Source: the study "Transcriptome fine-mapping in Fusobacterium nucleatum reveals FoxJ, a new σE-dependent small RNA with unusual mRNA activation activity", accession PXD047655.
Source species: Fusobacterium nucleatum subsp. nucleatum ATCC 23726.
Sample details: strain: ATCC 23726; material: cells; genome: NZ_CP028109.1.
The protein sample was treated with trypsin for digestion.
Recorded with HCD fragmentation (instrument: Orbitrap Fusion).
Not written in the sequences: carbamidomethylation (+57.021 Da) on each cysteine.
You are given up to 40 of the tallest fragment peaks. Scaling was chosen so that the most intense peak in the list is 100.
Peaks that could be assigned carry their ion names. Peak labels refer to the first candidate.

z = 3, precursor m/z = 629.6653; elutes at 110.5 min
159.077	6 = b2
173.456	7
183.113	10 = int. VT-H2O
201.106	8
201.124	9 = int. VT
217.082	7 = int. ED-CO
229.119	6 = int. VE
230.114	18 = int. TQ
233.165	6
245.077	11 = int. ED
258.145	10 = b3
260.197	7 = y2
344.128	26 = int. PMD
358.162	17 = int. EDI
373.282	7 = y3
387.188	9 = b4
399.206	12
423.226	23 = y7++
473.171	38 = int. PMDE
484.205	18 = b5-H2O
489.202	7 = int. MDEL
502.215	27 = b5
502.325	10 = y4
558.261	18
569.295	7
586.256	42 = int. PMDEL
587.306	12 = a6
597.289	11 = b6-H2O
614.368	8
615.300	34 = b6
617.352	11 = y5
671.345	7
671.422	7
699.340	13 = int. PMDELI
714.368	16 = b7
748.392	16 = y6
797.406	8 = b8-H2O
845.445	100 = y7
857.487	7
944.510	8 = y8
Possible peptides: {"TGVEDIVTQVPMDELIK": "high, 99%"}
Chemical formula: C82H139N19O29S
Precursor mass error: +1.8 ppm
Share of listed intensity explained: 86%
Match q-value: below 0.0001
Protein match: 4-phosphoerythronate dehydrogenase (pdxB, D5RE86)